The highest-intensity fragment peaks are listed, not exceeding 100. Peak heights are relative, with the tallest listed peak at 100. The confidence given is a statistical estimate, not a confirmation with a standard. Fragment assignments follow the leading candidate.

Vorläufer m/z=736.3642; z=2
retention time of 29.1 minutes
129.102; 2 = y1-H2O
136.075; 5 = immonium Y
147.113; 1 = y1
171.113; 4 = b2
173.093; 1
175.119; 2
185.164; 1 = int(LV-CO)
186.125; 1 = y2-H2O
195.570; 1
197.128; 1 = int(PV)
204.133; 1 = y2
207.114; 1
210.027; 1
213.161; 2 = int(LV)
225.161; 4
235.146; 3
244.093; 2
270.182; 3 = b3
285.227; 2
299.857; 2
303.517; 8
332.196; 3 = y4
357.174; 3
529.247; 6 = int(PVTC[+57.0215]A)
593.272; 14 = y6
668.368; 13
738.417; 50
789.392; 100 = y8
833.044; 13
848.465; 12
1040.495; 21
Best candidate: GLVYSYPVTC[+57.0215]AGGK (confidence 0.99)
Molecular formula: C66H102N16O20S | Share of listed intensity explained: 51% | Bonds covered: 7 of 13 | Precursor neutral mass: 1470.714 Da | Order not shown by the fragments: G1-L2, Y4-Y6, P7-V8, T9-C10, A11-G12

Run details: The sample was prepared from Chlamydomonas reinhardtii. Conditions of this sample: material: cells, membrane-enriched pellet; treatment: control (UV-B blocked); time: 16 h; medium: High Salt Medium. For digestion, trypsin was used. Instrument of acquisition: Q Exactive HF.